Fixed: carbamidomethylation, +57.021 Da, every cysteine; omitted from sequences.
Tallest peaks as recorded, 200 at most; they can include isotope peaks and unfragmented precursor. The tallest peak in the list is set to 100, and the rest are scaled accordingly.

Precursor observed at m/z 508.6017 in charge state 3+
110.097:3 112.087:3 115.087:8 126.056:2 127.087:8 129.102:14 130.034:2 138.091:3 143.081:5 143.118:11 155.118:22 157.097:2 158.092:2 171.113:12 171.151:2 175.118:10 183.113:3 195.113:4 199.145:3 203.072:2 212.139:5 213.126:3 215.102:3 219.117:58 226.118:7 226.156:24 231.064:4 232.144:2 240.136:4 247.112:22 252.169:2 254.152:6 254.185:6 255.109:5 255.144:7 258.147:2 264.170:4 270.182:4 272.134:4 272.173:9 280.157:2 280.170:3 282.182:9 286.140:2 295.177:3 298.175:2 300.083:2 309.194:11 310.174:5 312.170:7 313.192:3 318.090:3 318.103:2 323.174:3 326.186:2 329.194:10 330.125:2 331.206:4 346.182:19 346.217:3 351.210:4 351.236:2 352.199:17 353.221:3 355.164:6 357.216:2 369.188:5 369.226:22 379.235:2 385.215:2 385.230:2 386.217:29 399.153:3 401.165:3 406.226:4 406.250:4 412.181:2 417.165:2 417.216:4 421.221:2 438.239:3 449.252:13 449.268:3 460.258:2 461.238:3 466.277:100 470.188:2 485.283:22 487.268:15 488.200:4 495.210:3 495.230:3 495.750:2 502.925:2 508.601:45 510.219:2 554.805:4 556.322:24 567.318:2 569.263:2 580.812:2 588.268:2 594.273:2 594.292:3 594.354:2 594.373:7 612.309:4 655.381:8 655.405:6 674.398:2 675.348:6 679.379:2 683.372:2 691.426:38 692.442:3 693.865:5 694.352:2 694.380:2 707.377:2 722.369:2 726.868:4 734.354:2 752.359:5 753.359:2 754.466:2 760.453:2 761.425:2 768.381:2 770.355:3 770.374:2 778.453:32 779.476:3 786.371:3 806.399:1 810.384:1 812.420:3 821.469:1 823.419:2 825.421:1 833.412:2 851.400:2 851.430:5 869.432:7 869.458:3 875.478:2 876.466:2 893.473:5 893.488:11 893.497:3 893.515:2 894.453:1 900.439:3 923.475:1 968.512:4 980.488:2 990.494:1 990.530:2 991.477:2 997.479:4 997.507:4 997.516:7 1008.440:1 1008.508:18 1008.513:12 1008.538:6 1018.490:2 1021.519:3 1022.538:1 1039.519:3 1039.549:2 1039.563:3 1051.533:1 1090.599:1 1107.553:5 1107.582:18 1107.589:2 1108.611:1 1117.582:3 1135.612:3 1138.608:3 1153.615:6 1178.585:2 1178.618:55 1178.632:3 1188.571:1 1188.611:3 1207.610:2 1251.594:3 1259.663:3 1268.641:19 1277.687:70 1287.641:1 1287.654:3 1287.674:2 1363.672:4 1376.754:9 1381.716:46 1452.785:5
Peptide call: M[+15.9949]VVAVDDSPKPPPR
Certainty: 0.99
Modified residues: oxidation on M1
Monoisotopic mass: 1522.7814 Da
Precursor error: +1.2 ppm
Measured neutral mass: 1522.783 Da
Order not shown by the fragments: none
Ions assigned:
ion	m/z
y1 +R	175.118
y2 +P	272.173
y3 +P	369.226
y4 +P	466.277
y5 +K	594.373
y6 +P	691.426
y6^2	346.217
y7 +S	778.453
y8 +D	893.488
y9 +D	1008.513
y10 +V	1107.582
y11 +A	1178.618
y12 +V	1277.687
y13 +V	1376.754
b2 +M[+15.9949]V	247.112
b3 +V	346.182
b4 +A	417.216
b13^2	675.348
y1-17	158.092
y2-17	255.144
y3-18	351.210
y3-17	352.199
y4-17	449.252
y6-17	674.398
y7-18	760.453
y7-17	761.425
y8-18	875.478
y8-17	876.466
y8-18^2	438.239
y9-18	990.494
y9-17	991.477
y9-18^2	495.750
y11-18^2	580.812
b2-64	183.113
b3-64	282.182
b4-64	353.221
b6-64	567.318
a2	219.117
precursor-64^3	487.268
precursor-17^3	502.925
precursor^3	508.601
int VA-28	143.118
int VA	171.113
int VV-28	171.151
int PP	195.113
int VV	199.145
int VD	215.102
int PK	226.156
int DD	231.064
int VVA	270.182
int AVD	286.140
int SPK-18	295.177
int DDS-18	300.083
int SPK	313.192
int DDS	318.090
int VDD	330.125
int VAVD	385.215
int AVDD	401.165
int VDDS	417.165
imm R-17	112.087

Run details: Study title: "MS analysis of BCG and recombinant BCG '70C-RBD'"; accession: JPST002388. Recorded for this sample: organism: Mycobacterium bovis BCG; medium: Sauton medium; extract: SDS-PAGE gel band, in-gel trypsin digest. Digestion: trypsin. The spectra were recorded on TripleTOF 5600.